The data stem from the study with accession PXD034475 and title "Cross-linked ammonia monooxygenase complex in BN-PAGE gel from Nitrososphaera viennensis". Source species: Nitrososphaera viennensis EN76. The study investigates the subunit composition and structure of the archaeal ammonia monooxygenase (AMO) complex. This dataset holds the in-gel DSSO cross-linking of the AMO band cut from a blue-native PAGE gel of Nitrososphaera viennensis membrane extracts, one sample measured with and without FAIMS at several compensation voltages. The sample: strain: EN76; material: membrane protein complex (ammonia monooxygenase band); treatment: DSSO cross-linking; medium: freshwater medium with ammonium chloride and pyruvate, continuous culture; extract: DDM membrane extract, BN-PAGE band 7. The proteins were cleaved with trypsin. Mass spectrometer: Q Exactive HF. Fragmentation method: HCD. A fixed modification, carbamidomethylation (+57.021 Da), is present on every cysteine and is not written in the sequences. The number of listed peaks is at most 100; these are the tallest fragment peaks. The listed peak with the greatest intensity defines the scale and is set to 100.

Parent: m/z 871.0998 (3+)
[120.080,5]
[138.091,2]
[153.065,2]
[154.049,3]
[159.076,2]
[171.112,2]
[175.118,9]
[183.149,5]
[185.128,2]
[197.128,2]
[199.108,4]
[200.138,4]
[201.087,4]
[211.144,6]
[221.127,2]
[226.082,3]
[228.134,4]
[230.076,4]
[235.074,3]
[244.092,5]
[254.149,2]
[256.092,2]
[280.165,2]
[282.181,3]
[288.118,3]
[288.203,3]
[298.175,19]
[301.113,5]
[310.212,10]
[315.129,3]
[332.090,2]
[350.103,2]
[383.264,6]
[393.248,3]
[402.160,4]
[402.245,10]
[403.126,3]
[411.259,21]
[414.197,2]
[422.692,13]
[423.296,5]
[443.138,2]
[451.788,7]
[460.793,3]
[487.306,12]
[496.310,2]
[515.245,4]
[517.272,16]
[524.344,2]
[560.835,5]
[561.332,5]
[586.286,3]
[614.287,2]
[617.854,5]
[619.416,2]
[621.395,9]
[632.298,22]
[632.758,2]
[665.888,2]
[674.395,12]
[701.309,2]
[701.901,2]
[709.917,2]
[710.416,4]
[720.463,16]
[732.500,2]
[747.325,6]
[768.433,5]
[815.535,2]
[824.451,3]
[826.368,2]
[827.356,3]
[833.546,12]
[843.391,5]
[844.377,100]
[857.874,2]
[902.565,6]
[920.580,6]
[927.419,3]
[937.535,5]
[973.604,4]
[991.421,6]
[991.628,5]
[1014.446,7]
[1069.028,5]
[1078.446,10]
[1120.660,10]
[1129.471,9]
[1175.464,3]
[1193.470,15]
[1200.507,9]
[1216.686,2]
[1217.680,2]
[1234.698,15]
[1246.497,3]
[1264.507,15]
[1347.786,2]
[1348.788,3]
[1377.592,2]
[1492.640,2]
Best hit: TPVLPIVLSAENLADSM(+15.99)PDN(+0.98)DNIR, probability 98%
PTMs: oxidation on M17 and deamidation on N20
Chemical formula: C111H183N29O41S
Error: -2.7 ppm
Matched intensity: 79%
Bond coverage: 20 of 23
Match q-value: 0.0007
Species: Nitrososphaera viennensis
Neutral mass: 2610.278 Da
Order taken from the database: T1-P2, P5-I6, A10-E11
Peak labels:
  159.08 int(SA)
  171.11 a2
  175.12 y1
  183.15 int(LP-CO)
  185.13 int(LA)
  197.13 int(PV)
  199.11 b2
  200.14 int(NL-CO)
  201.09 int(AE)
  211.14 int(LP)
  226.08 int(EN-H2O)
  228.13 int(NL)
  230.08 int(DN)
  235.07 int(SM(+15.99))
  244.09 int(EN)
  280.17 b3-H2O
  288.12 int(SAE)
  288.20 y2
  298.18 b3
  310.21 int(PVL)
  315.13 int(AEN)
  332.09 int(DSM(+15.99)-H2O)
  350.10 int(DSM(+15.99))
  383.26 a4
  393.25 b4-H2O
  402.16 int(SAEN)
  402.25 y3
  411.26 b4
  414.20 int(NLAD)
  422.69 y7²⁺
  423.30 int(VLPI)
  443.14 int(PDN(+0.98)D)
  517.27 y4
  614.29 y5-H2O
  619.42 int(PVLPIV)
  621.40 b6
  632.30 y5
  632.76 y11²⁺
  720.46 b7
  747.33 y6
  815.54 b8-H2O
  826.37 y7-H2O
  827.36 y7-NH3
  833.55 b8
  844.38 y7
  902.57 b9-H2O
  920.58 b9
  927.42 y8-CH4SO
  973.60 b10-H2O
  991.42 y8
  1014.45 y9-CH4SO
  1078.45 y9
  1120.66 b11
  1129.47 y10-CH4SO
  1175.46 y10-H2O
  1193.47 y10
  1200.51 y11-CH4SO
  1216.69 b12-H2O
  1217.68 b12-NH3
  1234.70 b12
  1246.50 y11-H2O
  1264.51 y11
  1347.79 b13
  1348.79 b13+i
  1377.59 y12